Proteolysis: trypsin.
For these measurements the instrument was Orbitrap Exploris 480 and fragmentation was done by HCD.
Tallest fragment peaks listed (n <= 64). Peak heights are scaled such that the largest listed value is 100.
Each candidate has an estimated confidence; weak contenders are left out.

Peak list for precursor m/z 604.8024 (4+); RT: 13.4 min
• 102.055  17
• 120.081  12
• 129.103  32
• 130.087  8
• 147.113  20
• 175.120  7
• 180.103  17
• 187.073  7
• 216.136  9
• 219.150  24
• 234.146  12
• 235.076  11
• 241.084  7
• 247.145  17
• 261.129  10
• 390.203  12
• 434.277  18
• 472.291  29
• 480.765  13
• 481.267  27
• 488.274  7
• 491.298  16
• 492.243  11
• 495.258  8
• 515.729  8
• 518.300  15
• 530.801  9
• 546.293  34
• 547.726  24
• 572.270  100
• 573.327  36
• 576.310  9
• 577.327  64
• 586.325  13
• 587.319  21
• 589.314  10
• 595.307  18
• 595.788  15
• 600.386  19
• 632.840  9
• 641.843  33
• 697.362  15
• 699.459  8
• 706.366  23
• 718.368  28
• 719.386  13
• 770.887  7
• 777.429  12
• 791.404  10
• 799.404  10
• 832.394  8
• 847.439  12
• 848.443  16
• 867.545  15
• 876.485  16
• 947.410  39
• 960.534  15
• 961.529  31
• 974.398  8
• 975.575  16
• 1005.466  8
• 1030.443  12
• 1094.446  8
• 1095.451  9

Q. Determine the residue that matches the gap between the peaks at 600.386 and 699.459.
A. With a residue mass of 99.068, valine (V) matches the gap of 99.073.

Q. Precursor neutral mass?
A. With 1.00728 as the proton mass, (m/z − 1.00728) × 4 = 2415.180 Da.

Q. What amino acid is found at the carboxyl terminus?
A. R, that is, arginine.

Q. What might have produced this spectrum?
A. ARM(+15.99)LTETGEEEGDNPAVKPVTR
Estimated probability: 99%

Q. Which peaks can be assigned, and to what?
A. 577.327 y11^2, 641.843 y12^2, 472.291 y4, 718.368 b6, 706.366 y13^2, 600.386 y5, 434.277 y8^2, 102.055 imm E, 491.298 y9^2, 697.362 y13-18^2, 867.545 y8, 799.404 y15^2, 589.314 b5, 632.840 y12-18^2, 1005.466 b9, 699.459 y6, 488.274 b4, 770.887 y14^2, 175.120 y1

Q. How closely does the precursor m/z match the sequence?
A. Calc. m/z 604.7998, error +4.3 ppm.

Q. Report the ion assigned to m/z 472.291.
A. The ion y4 gives the peak at m/z 472.291; it corresponds to the last 4 residues (PVTR), charge 1+.

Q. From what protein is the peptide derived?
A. DNA-directed RNA polymerase subunit omega (rpoZ, A0A1M6BQE5, Desulfofundulus thermosubterraneus), residues 27 to 48.

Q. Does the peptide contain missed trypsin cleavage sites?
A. The sequence shows 1: after R2.